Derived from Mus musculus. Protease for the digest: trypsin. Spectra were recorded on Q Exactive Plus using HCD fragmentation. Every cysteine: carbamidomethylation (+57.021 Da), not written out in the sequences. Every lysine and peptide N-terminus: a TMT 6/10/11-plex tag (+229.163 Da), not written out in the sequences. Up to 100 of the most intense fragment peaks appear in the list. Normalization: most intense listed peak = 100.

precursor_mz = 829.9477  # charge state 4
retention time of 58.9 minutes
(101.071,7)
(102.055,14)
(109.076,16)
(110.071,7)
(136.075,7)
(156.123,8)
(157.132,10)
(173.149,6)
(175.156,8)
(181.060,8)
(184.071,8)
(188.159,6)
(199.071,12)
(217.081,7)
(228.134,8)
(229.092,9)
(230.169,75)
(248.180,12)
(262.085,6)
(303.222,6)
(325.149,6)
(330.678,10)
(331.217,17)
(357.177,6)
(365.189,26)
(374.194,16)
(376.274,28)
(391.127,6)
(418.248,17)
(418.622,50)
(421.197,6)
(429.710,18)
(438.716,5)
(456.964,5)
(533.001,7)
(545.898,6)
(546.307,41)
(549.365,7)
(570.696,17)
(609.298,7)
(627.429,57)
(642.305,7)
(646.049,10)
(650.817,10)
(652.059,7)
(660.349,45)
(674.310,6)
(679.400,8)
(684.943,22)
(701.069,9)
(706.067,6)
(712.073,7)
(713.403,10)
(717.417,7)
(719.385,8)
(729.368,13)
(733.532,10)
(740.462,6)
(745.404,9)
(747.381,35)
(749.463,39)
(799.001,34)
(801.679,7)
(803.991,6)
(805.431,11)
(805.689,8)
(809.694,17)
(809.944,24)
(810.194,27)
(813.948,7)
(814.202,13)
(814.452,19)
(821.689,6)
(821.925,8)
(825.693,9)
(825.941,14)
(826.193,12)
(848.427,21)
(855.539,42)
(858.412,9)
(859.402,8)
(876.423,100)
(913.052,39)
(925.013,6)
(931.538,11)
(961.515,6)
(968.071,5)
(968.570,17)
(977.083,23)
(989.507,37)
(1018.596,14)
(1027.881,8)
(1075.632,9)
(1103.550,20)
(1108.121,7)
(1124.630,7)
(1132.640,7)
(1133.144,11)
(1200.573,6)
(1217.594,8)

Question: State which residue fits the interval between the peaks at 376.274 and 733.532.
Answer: Gap 357.258: lysine (K) with a TMT 6/10/11-plex tag, residue mass 357.258.

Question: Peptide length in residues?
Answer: 20 residues long.

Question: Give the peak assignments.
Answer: y1+ +K 376.274, y2+ +K 733.532, y3++ +K 545.898, y4++ +Y 627.429, y4+++ 418.622, y5++ +D 684.943, y5+++ 456.964, y6++ +E 749.463, y7++ +V 799.001, y7+++ 533.001, y8++ +L 855.539, y8+++ 570.696, y9++ +D 913.052, y10++ +Q 977.083, y14+++ 814.452, b1+ +T 331.217, b2+ +S 418.248, b3+ +Q 546.307, b4+ +N 660.349, b5+ +S 747.381, b6+ +E 876.423, b7+ +L 989.507, b8+ +N 1103.550, b9+ +N 1217.594, y6-H2O++ 740.462, y10-H2O++ 968.071, y10-NH3++ 968.570, b5-H2O+ 729.368, b6-H2O+ 858.412, b6-NH3+ 859.402, b9-NH3+ 1200.573, a1+ 303.222, a5+ 719.385, a6+ 848.427, a7+ 961.515, parent-CH4SO++++ 813.948, parent-NH3++++ 825.693, int SE-H2O 199.071, int SE 217.081, int LN 228.134, int NN 229.092, int NM(ox) 262.085, int ELN 357.177, int M(ox)QD 391.127, Imm-Q 101.071, Imm-E 102.055, Imm-Y 136.075, tag ion 230.169, parent-CH4SO++++ iso1 814.202, parent-NH3++++ iso1 825.941, parent-NH3++++ iso2 826.193

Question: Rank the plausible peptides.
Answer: TSQNSELNNM(ox)QDLVEDYKKK
Assignment confidence: 99%

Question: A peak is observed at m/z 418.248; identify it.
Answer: m/z 418.248: b2+, the first 2 residues (TS), charge 1+.

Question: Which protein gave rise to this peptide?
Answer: Keratin, type II cytoskeletal 2 epidermal (KRT2, P35908, Homo sapiens), residues 248 to 267.

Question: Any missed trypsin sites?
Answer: Yes, 2: after K18 and K19.